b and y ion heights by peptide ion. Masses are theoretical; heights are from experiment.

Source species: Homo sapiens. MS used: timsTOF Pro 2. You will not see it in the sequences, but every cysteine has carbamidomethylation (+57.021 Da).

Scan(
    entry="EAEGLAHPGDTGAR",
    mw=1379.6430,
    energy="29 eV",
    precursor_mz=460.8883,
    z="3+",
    mz_array=np.array([303.178, 404.225, 405.696, 441.215, 497.757, 526.268, 576.274, 590.789, 626.307, 673.326, 810.385, 994.506, 1051.528, 1078.480]),
    intensity_array=np.array([33, 36, 16, 52, 45, 54, 46, 64, 58, 100, 62, 26, 51, 15]),
    label=["y3", "y4", "y8²⁺", "y9²⁺", "y10²⁺", "y11²⁺", "y6", "y12²⁺", "y13²⁺", "y7", "y8", "y10", "y11", "b11"]
)

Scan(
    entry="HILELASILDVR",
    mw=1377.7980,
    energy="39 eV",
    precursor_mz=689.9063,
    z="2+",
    mz_array=np.array([251.150, 274.187, 364.234, 389.214, 493.277, 502.298, 606.361, 615.382, 677.398, 702.414, 764.430, 773.452, 877.514, 886.536, 1015.578, 1105.625, 1128.662, 1241.746]),
    intensity_array=np.array([22, 22, 23, 27, 24, 30, 28, 27, 27, 25, 25, 25, 18, 33, 18, 26, 100, 43]),
    label=["b2", "y2", "b3", "y3", "b4", "y4", "b5", "y5", "b6", "y6", "b7", "y7", "b8", "y8", "y9", "b10", "y10", "y11"]
)

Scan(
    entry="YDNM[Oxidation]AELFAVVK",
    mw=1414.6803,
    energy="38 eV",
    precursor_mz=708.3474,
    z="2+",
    mz_array=np.array([246.181, 345.250, 393.140, 416.287, 540.176, 563.355, 611.213, 676.439, 740.256, 805.482, 853.340, 876.519, 1000.408, 1071.445, 1137.597, 1252.624]),
    intensity_array=np.array([48, 41, 57, 30, 38, 40, 27, 53, 33, 28, 39, 100, 25, 5, 23, 32]),
    label=["y2", "y3", "b3", "y4", "b4", "y5", "b5", "y6", "b6", "y7", "b7", "y8", "b8", "b9", "y10", "y11"]
)

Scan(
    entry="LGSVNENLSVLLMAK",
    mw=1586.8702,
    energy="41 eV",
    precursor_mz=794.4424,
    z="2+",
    mz_array=np.array([349.190, 357.213, 462.274, 471.256, 575.359, 600.299, 761.459, 874.543, 988.586, 1117.629, 1126.610, 1231.672, 1239.694]),
    intensity_array=np.array([84, 85, 88, 60, 77, 86, 66, 100, 35, 85, 69, 81, 30]),
    label=["y3", "b4", "y4", "b5", "y5", "b6", "y7", "y8", "y9", "y10", "b11", "y11", "b12"]
)

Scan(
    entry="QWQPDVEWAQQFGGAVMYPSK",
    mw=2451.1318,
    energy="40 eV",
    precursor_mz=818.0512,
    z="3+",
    mz_array=np.array([315.145, 331.198, 443.204, 528.763, 625.301, 724.370, 795.407, 852.428, 883.394, 899.435, 909.450, 1056.518, 1069.474, 1069.504, 1140.511, 1184.577]),
    intensity_array=np.array([41, 72, 52, 100, 40, 27, 55, 53, 51, 45, 71, 40, 30, 75, 20, 15]),
    label=["b2", "y3", "b3", "y10²⁺", "y5", "y6", "y7", "y8", "b7", "y16²⁺", "y9", "y10", "b8", "y19²⁺", "b9", "y11"]
)

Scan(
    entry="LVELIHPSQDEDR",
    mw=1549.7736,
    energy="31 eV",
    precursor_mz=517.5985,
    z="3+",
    mz_array=np.array([419.188, 423.683, 492.212, 605.297, 662.274, 669.818, 719.352, 749.306, 846.359, 983.418, 1096.502]),
    intensity_array=np.array([57, 97, 70, 92, 8, 62, 53, 41, 100, 42, 40]),
    label=["y3", "y7²⁺", "y8²⁺", "y10²⁺", "y5", "y11²⁺", "y12²⁺", "y6", "y7", "y8", "y9"]
)